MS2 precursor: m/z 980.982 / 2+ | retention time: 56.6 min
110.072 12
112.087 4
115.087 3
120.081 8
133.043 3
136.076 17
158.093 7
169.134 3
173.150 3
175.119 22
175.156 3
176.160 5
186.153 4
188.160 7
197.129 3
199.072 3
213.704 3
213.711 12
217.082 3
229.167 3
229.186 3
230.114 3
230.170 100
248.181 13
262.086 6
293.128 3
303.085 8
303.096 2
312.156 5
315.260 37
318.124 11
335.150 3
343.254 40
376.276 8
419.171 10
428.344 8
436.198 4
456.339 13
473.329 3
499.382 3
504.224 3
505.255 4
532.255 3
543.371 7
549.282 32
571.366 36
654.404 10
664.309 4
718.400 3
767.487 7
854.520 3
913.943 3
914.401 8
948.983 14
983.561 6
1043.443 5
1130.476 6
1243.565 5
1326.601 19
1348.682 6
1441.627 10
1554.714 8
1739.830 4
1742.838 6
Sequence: [TMT6plex]-IIDM[Oxidation]LSEYSDITC[Carbamidomethyl]R
Chance of being right: 99%
Chemical formula: C80[13C]4H138N19[15N]O29S2
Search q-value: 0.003
Organism: Plasmodium falciparum
Neutral mass: 1959.949 Da
Peak annotations: 230.17: cleaved tag, 343.25: b1+, 315.26: a1+, 571.37: b3+, 549.28: y4+, 175.12: y1+, 1326.60: y11-CH4SO+, 136.08: immonium Y, 948.98: prec-CH4SO++, 456.34: b2+, 318.12: y2-NH3+, 654.40: b4-CH4SO+, 419.17: y3-NH3+, 1441.63: y12-CH4SO+, 914.40: y7+, 1554.71: y13-CH4SO+, 428.34: a2+, 543.37: a3+, 158.09: y1-NH3+, 767.49: b5-CH4SO+, 983.56: b7-CH4SO+, 1348.68: b10-CH4SO+, 262.09: int(TC[Carbamidomethyl]), 1130.48: y9+, 1043.44: y8+, 1243.57: y10+, 436.20: y3+, 112.09: immonium R-NH3, 664.31: y5+, 335.15: y2+, 854.52: b6-CH4SO+, 199.07: int(SE-H2O), 718.40: b4+, 217.08: int(SE), 532.26: y4-NH3+, 133.04: immonium C(cam)

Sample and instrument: Sample source (organism): Plasmodium falciparum. Live parasite cells treated with SC83288 dose series or DMSO, heat challenged, soluble proteins digested, TMT labelled (DMSO TMT131, highest dose TMT126), pooled, high-pH reversed-phase fractionated into 20 fractions, analysed on Q Exactive. Conditions of this sample: run type: fraction series; material: live cells; treatment: SC83288 dose series and vehicle (DMSO); thermal challenge temperature: 37 °C; TMT channels: 10-point SC83288 concentration range and DMSO; fraction: 8. Digestion of the proteins employed trypsin. The fragmentation method was HCD, and the measurements were made on Q Exactive.